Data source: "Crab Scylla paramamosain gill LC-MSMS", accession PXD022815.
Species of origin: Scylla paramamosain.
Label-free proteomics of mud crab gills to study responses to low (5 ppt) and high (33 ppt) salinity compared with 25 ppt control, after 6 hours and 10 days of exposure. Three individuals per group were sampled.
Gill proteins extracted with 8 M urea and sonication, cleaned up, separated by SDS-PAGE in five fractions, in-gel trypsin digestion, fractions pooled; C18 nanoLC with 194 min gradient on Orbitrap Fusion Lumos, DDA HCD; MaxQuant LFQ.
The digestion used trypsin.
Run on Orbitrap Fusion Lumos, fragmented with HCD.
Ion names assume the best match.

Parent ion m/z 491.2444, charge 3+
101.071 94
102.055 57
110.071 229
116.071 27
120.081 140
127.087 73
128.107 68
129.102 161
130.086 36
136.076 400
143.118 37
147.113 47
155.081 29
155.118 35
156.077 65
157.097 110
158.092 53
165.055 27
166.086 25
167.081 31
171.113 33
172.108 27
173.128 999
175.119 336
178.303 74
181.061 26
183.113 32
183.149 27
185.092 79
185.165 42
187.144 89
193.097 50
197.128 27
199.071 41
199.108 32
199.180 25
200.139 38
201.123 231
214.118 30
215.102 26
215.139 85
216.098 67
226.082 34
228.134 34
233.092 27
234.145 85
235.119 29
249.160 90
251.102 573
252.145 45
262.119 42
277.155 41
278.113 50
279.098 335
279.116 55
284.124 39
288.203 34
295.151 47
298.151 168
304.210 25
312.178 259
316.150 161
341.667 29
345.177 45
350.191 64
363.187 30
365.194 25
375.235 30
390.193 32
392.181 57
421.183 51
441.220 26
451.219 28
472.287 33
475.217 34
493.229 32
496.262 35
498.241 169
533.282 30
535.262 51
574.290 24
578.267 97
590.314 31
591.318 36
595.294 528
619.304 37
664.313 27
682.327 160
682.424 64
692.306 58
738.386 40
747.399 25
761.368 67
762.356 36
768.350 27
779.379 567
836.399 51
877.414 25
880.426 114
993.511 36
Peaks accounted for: y1 +R = 175.119 | y2 +H = 312.178 | y3 +E = 441.220 | y4 +G = 498.241 | y5 +P = 595.294 | y5 2+ = 298.151 | y6 +S = 682.327 | y6 2+ = 341.667 | y7 +P = 779.379 | y7 2+ = 390.193 | y8 +T = 880.426 | y9 +L = 993.511 | b2 +TV = 201.123 | b3 +D = 316.150 | y1-NH3 = 158.092 | y2-NH3 = 295.151 | y5-NH3 = 578.267 | y6-H2O = 664.313 | y7-H2O = 761.368 | y7-NH3 = 762.356 | b2-H2O = 183.113 | b5-H2O = 574.290 | a2 = 173.128 | int. PG-CO = 127.087 | int. PG = 155.081 | int. PS-CO = 157.097 | int. PS-H2O = 167.081 | int. TP-CO = 171.113 | int. PS = 185.092 | int. LT-CO = 187.144 | int. LT-H2O = 197.128 | int. TP = 199.108 | int. VD = 215.102 | int. LT = 215.139 | int. YL-CO = 249.160 | int. DY-CO = 251.102 | int. YL = 277.155 | int. DY = 279.098 | int. PGE = 284.124 | int. DYL = 392.181 | int. PGEH = 421.183 | int. DYLT = 493.229 | imm E = 102.055 | imm H = 110.071 | imm Y = 136.076
ID: TVDYLTPSPGEHR - near certain, 99%
Mods: none; Formula: C64H98N18O22; Monoisotopic mass: 1470.7103 Da; Error: +0.7 ppm; Bonds covered: 11 of 12; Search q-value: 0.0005; Precursor neutral mass: 1470.711 Da